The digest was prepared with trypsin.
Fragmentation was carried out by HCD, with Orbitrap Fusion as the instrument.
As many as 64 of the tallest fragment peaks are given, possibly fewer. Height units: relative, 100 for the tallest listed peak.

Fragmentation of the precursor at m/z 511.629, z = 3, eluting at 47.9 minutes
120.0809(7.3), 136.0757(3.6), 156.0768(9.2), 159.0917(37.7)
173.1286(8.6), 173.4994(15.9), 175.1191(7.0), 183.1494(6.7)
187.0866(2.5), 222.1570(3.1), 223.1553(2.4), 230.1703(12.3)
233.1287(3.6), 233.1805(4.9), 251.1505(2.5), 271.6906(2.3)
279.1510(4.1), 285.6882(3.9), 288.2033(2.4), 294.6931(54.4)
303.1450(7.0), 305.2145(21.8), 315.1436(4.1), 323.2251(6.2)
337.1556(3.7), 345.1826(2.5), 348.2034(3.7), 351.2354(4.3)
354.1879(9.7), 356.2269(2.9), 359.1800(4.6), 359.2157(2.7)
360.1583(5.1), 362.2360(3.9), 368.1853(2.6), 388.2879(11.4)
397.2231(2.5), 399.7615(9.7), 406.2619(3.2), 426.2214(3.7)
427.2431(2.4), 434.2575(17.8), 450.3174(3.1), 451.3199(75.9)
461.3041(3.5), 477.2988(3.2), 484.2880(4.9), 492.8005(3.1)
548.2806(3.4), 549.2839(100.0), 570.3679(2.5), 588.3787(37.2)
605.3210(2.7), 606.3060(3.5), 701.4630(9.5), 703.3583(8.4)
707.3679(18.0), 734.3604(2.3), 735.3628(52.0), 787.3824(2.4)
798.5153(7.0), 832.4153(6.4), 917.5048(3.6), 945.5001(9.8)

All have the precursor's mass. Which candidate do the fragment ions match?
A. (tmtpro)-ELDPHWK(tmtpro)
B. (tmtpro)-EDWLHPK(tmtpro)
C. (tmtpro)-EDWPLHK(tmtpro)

Which one? C, (tmtpro)-EDWPLHK(tmtpro).

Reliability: secure
Peak labels: b2 (549.2839), y1 (451.3199), y2++ (294.6931), b3 (735.3628), immonium W (159.0917), y2 (588.3787), cleaved tag (305.2145), a3 (707.3679), b1 (434.2575), b5 (945.5001), y4++ (399.7615), y3 (701.4630), y4 (798.5153), b4 (832.4153), y5-NH3++ (484.2880), y3++ (351.2354), internal PLH (348.2034), a5 (917.5048), a1 (406.2619), y5++ (492.8005), internal WPL (397.2231), internal LH (251.1505), y2-H2O (570.3679), internal LH-CO (223.1553)